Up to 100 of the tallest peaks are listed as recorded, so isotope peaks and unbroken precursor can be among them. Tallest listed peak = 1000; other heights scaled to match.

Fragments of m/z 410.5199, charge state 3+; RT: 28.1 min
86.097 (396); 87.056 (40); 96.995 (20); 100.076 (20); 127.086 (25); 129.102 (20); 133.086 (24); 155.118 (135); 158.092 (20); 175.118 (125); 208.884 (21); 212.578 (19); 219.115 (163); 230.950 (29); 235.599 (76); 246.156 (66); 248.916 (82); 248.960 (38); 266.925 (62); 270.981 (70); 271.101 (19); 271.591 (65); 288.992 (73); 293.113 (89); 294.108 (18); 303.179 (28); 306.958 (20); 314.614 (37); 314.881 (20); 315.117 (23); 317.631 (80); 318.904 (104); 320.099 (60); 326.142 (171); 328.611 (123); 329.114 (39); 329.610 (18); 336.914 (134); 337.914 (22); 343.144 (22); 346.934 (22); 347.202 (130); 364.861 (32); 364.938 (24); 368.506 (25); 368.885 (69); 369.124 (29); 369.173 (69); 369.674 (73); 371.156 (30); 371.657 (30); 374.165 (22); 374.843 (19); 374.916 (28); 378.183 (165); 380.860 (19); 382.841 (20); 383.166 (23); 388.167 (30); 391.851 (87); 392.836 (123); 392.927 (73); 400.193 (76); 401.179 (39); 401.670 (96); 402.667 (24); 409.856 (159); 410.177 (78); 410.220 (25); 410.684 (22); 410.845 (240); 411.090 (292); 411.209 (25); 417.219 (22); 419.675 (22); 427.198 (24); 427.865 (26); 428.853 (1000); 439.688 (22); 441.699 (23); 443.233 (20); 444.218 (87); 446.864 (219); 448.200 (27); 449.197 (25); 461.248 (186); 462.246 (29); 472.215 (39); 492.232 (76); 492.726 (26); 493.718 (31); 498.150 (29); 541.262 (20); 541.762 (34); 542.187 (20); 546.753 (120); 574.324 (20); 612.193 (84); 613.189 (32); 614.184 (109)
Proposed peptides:
- M(ox)VTGDNINTAR with a sodium ion in place of a proton (+21.982 Da); the site is not settled - 90%
Neutral mass: 1228.538 Da
Peak annotations:
- 175.118: y1
- 246.156: y2
- 347.202: y3
- 461.248: y4
- 574.324: y5
- 441.699: y8²⁺
- 492.232: y9²⁺
- 541.762: y10²⁺
- 542.187: b5
- 158.092: y1-NH3
- 443.233: y4-H2O
- 444.218: y4-NH3
- 219.115: a2
- 86.097: Imm-L/I
- 87.056: Imm-N

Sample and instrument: The origin of the sample is Mus musculus. The sample: medium: heavy lysine (13C6-lysine) diet. The peptides result from digestion with trypsin. The mass spectrometer used was Q Exactive, with HCD as the fragmentation method.